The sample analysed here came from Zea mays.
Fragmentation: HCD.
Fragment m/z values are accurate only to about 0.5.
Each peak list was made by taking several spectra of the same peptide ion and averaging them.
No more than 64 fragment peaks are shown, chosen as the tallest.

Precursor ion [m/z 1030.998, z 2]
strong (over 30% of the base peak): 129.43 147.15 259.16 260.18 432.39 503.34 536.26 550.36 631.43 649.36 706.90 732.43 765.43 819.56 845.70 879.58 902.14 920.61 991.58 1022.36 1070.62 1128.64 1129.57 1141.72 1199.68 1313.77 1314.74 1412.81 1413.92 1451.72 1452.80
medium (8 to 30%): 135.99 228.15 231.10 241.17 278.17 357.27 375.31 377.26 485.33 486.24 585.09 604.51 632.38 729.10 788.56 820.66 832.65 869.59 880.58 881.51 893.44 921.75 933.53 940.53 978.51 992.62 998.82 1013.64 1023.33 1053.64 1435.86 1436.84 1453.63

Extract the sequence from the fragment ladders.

The neutral mass calculated from the precursor m/z 1030.998 and charge 2+ is 2059.981 Da.

y ladder, starting at 19.018 for water plus a proton, read from the C-terminus:
y1 147.15: +128.13 = K/Q
y2 260.18: +113.03 = L/I
y3 375.31: +115.13 = D
y4 432.39: +57.08 = G
y5 503.34: +70.95 = A
y6 631.43: +128.09 = K/Q
y7 732.43: +101.00 = T
y8 819.56: +87.13 = S
y9 920.61: +101.05 = T
y10 991.58: +70.97 = A
y11 1128.64: +137.06 = H
y12 1199.68: +71.04 = A
y13 1313.77: +114.09 = N
y14 1412.81: +99.04 = V
Final y -> MH+: 648.18 = a gap, not read here

For the b series, read from the N-terminus and start from a proton (1.007):
b2 259.16: +258.15 = possibly E + E
b4 486.24: +227.08 = a gap consistent with A + R, or K/Q + V, or L/I + N
b5 649.36: +163.12 = Y
b(n) 933.53: +284.17 = a gap consistent with F + H, or H + M(+15.99), or K/Q + R
b(n) 1070.62: +137.09 = H
b(n) 1141.72: +71.10 = A

Reading, N- to C-terminus: <gap 258.15><gap 227.08>YVNAHATST(K/Q)AGDL(K/Q) (unresolved stretches are given as masses). L is written for L/I.

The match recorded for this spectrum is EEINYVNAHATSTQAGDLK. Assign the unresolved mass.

- EE: calculated 258.085, observed 258.15
- IN: calculated 227.127, observed 227.08
Its calculated mass is 2059.981 Da, and the precursor gives 2059.981.

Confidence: 99%
Annotation:
y1	147.15
y2	260.18
y3	375.31
y4	432.39
y5	503.34
y6	631.43
y7	732.43
y8	819.56
y9	920.61
y10	991.58
y11	1128.64
y12	1199.68
y13	1313.77
y14	1412.81
y14++	706.90
y15++	788.56
y16++	845.70
y17++	902.14
b2	259.16
b4	486.24
b5	649.36
b8	933.53
b9	1070.62
b10	1141.72
y3-H2O	357.27
y5-H2O	485.33
b2-H2O	241.17
b9-NH3	1053.64
a2	231.10
parent-H2O++	1022.36
y8 isotope	820.66
y9 isotope	921.75
y10 isotope	992.62
y11 isotope	1129.57
y13 isotope	1314.74
y14 isotope	1413.92